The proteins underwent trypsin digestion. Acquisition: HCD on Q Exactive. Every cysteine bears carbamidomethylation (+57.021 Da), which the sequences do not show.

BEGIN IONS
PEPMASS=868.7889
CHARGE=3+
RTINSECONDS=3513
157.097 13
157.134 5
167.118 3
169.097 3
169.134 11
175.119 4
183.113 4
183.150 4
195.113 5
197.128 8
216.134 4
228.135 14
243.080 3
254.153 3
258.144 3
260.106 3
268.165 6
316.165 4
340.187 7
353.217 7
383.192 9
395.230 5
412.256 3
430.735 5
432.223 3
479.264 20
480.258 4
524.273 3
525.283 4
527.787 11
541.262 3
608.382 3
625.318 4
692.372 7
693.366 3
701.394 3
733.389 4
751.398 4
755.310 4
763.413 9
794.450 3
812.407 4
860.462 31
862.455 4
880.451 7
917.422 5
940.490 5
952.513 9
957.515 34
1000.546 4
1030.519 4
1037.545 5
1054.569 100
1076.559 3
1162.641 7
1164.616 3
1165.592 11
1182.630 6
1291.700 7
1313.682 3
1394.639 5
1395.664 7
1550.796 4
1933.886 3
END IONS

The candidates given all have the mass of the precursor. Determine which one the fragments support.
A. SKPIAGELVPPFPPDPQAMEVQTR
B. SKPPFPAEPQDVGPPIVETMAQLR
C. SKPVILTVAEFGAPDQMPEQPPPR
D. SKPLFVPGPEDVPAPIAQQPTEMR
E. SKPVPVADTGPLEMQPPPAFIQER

SKPVPVADTGPLEMQPPPAFIQER, labeled E.

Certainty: almost certain, 99%
Peak labels:
157.097: b3++
167.118: int(PP-CO)
169.097: int(PA)
169.134: int(PV-CO)
175.119: y1
195.113: int(PP)
197.128: int(PV)
216.134: b2
260.106: int(MQ)
268.165: int(PVA)
316.165: int(PAF)
340.187: int(PLE)
383.192: int(PVAD)
395.230: b4-NH3
412.256: b4
430.735: y7++
432.223: y3
479.264: y8++
525.283: b11++
527.787: y9++
541.262: int(PVADTG)
608.382: b6
692.372: y5
763.413: y6
794.450: b8
860.462: y7
940.490: y8-NH3
952.513: b10
957.515: y8
1030.519: b20++
1037.545: y9-NH3
1054.569: y9
1162.641: b12
1164.616: y10-H2O
1165.592: y10-NH3
1182.630: y10
1291.700: b13
1313.682: y11
1550.796: b15